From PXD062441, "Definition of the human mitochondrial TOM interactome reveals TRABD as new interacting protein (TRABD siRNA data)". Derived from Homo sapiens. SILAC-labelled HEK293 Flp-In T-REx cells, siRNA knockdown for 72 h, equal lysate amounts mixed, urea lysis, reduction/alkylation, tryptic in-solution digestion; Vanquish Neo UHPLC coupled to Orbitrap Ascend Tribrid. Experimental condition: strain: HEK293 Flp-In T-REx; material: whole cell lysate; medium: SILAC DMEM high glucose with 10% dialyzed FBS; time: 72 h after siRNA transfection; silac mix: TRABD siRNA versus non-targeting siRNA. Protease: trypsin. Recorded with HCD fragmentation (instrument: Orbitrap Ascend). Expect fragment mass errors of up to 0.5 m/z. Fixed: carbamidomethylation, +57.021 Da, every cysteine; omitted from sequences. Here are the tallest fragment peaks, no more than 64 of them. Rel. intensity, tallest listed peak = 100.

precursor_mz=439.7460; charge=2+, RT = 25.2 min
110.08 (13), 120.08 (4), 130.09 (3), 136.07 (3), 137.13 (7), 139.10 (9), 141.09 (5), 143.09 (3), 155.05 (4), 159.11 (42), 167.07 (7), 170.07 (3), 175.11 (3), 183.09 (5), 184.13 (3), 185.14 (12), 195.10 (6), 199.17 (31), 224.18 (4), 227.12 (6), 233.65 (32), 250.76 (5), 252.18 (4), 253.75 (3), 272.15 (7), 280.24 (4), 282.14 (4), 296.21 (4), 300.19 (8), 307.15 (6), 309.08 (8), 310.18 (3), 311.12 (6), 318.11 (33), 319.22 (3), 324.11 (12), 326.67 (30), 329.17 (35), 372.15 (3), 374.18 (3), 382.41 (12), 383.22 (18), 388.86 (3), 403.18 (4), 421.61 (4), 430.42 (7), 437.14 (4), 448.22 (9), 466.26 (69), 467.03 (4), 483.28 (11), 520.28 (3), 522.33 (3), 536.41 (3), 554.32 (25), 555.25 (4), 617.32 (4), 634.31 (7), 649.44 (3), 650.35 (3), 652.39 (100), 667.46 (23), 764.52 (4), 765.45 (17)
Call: LLWHGSR(+10.01) (prob. 99%)
Intensity explained: 59% | Precursor neutral mass: 877.477 Da | Order taken from the database: none
Identified fragments:
110.08 13 imm. H
120.08 4 unassigned
130.09 3 unassigned
136.07 3 unassigned
137.13 7 unassigned
139.10 9 unassigned
141.09 5 unassigned
143.09 3 unassigned
155.05 4 unassigned
159.11 42 imm. W
167.07 7 unassigned
170.07 3 unassigned
175.11 3 unassigned
183.09 5 unassigned
184.13 3 unassigned
185.14 12 y1+
195.10 6 unassigned
199.17 31 a2+
224.18 4 unassigned
227.12 6 b2+
233.65 32 y4++
250.76 5 unassigned
252.18 4 unassigned
253.75 3 unassigned
272.15 7 y2+
280.24 4 unassigned
282.14 4 unassigned
296.21 4 unassigned
300.19 8 unassigned
307.15 6 unassigned
309.08 8 unassigned
310.18 3 unassigned
311.12 6 unassigned
318.11 33 unassigned
319.22 3 unassigned
324.11 12 unassigned
326.67 30 y5++
329.17 35 y3+
372.15 3 unassigned
374.18 3 unassigned
382.41 12 unassigned
383.22 18 y6++
388.86 3 unassigned
403.18 4 unassigned
421.61 4 unassigned
430.42 7 unassigned
437.14 4 unassigned
448.22 9 y4-H2O+
466.26 69 y4+
467.03 4 unassigned
483.28 11 unassigned
520.28 3 unassigned
522.33 3 a4+
536.41 3 unassigned
554.32 25 unassigned
555.25 4 unassigned
617.32 4 unassigned
634.31 7 y5-H2O+
649.44 3 unassigned
650.35 3 unassigned
652.39 100 y5+
667.46 23 unassigned
764.52 4 unassigned
765.45 17 y6+